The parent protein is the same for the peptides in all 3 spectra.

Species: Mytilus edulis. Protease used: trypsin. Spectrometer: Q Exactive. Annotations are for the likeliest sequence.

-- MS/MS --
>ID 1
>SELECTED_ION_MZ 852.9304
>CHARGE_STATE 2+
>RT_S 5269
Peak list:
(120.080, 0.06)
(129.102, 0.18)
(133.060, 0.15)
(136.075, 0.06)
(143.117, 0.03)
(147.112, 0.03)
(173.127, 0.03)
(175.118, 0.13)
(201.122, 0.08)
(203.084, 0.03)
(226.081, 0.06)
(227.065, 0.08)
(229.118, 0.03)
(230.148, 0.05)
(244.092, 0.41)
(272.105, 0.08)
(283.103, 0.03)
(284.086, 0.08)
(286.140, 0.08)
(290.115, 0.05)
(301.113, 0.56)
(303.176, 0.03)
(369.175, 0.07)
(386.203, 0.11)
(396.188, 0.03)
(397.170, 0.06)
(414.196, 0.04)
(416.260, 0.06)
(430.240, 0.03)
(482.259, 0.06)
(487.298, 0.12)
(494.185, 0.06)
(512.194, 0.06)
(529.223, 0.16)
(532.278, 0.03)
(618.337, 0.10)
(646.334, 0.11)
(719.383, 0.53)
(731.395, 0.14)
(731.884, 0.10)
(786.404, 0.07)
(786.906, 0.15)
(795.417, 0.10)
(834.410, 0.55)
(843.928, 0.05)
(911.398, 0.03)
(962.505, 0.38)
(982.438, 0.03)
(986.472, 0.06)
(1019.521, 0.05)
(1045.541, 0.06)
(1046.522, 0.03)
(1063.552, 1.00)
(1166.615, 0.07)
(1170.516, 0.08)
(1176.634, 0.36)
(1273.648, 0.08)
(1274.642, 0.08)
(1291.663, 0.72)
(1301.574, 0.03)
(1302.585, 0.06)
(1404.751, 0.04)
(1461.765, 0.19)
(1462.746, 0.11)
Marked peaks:
y1: 175.118
internal ID-CO: 201.122
internal MA: 203.084
b2-H2O: 226.081
b2-NH3: 227.065
internal ID: 229.118
internal TK: 230.148
b2: 244.092
b3-H2O: 283.103
b3-NH3: 284.086
internal GID: 286.140
b3: 301.113
y2: 303.176
a4: 386.203
b4-H2O: 396.188
b4-NH3: 397.170
b4: 414.196
y3: 416.260
y4: 487.298
b5-NH3: 512.194
b5: 529.223
y9²⁺: 532.278
y5: 618.337
y11²⁺: 646.334
y6: 719.383
y14-H2O²⁺: 786.404
y14-NH3²⁺: 786.906
y14²⁺: 795.417
y7: 834.410
p-H2O²⁺: 843.928
y8: 962.505
b9: 986.472
y9-H2O: 1045.541
y9-NH3: 1046.522
y9: 1063.552
y10: 1176.634
y11-H2O: 1273.648
y11-NH3: 1274.642
y11: 1291.663
y12: 1404.751
y13: 1461.765
Shortlist:
1) DQGIDITKDTMALQR: 0.99

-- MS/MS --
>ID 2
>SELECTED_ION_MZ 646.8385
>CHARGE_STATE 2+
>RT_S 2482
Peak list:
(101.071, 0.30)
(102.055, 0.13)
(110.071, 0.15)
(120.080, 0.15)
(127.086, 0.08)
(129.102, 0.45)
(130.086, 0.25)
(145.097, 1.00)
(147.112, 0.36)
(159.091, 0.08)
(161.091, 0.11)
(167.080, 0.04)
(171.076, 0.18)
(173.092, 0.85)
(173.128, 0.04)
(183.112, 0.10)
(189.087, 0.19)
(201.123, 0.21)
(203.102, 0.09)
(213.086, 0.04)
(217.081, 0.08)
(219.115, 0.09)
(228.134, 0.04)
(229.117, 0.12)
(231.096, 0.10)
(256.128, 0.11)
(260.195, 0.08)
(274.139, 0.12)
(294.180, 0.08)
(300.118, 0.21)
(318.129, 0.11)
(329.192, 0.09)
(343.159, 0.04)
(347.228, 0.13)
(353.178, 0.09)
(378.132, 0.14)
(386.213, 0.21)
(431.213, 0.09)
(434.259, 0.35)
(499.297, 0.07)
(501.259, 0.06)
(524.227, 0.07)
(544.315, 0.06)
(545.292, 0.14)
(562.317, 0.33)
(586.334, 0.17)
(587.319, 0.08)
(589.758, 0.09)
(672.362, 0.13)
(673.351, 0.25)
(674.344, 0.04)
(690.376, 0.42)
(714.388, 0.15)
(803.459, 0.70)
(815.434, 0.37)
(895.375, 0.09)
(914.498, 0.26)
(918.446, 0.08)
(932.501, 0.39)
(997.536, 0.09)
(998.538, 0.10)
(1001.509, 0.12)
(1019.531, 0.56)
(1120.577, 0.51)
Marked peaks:
immonium Q: 101.071
immonium E: 102.055
y1-H2O: 129.102
y1-NH3: 130.086
a2: 145.097
y1: 147.112
internal TS-CO: 161.091
internal TS-H2O: 171.076
b2: 173.092
internal SL-CO: 173.128
internal SL-H2O: 183.112
internal TS: 189.087
internal SL: 201.123
internal SE: 217.081
b3-H2O: 256.128
y2: 260.195
b3: 274.139
internal TSE-H2O: 300.118
internal TSE: 318.129
b4-H2O: 343.159
y3: 347.228
internal TSEL: 431.213
y4: 434.259
y5-NH3: 545.292
y5: 562.317
y6-H2O: 672.362
y6-NH3: 673.351
y6: 690.376
y7: 803.459
y8-H2O: 914.498
y8: 932.501
y9: 1019.531
y10: 1120.577
Shortlist:
1) TATSELQQSSLK: 0.99

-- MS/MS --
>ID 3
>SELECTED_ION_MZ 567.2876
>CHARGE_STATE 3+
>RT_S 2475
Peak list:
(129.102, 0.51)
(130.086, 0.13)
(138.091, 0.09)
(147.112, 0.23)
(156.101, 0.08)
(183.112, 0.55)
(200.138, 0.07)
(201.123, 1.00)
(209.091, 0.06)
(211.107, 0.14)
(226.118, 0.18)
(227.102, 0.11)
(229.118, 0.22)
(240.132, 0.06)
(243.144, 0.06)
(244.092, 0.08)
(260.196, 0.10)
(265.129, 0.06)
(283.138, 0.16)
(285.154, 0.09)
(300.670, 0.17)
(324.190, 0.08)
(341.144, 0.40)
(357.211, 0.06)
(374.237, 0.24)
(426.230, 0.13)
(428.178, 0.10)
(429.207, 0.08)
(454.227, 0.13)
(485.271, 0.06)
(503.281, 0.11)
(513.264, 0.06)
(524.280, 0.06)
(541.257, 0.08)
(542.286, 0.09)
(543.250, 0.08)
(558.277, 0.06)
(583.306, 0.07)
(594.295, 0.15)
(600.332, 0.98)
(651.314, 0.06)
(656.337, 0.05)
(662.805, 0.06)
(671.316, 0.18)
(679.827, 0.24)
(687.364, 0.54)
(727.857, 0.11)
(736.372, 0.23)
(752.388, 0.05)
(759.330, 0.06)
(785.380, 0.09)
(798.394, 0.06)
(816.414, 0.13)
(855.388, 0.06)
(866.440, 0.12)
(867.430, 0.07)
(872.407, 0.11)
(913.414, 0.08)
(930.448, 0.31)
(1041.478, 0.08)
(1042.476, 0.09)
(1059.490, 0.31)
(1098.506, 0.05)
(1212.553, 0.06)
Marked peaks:
y1-H2O: 129.102
y1-NH3: 130.086
y1: 147.112
a2: 201.123
internal PE-H2O: 209.091
b2-H2O: 211.107
internal PE: 227.102
b2: 229.118
internal NK: 243.144
internal EN: 244.092
y2: 260.196
internal LGN: 285.154
y5²⁺: 300.670
b3-H2O: 324.190
internal PEN: 341.144
y3-NH3: 357.211
y3: 374.237
internal NESP: 428.178
internal GNKE: 429.207
internal PENI: 454.227
y4-H2O: 485.271
y4: 503.281
b5: 513.264
y5-NH3: 583.306
y10²⁺: 594.295
y5: 600.332
y11²⁺: 651.314
y12-NH3²⁺: 671.316
y12²⁺: 679.827
y6: 687.364
y13-NH3²⁺: 727.857
y13²⁺: 736.372
b7-H2O: 752.388
y7-H2O: 798.394
b8-H2O: 866.440
y8-NH3: 913.414
y8: 930.448
y9-H2O: 1041.478
y9-H2O+i: 1042.476
y9: 1059.490
Shortlist:
1) EVLGNKENESPENIK: 0.99

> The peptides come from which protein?
DnaK (MEDL_37204, A0A8S3T4L3).

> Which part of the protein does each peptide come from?
DQGIDITKDTMALQR (291-305), EVLGNKENESPENIK (620-634), TATSELQQSSLK (635-646).

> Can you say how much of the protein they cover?
Coverage: 42 of 697 residues, 6%.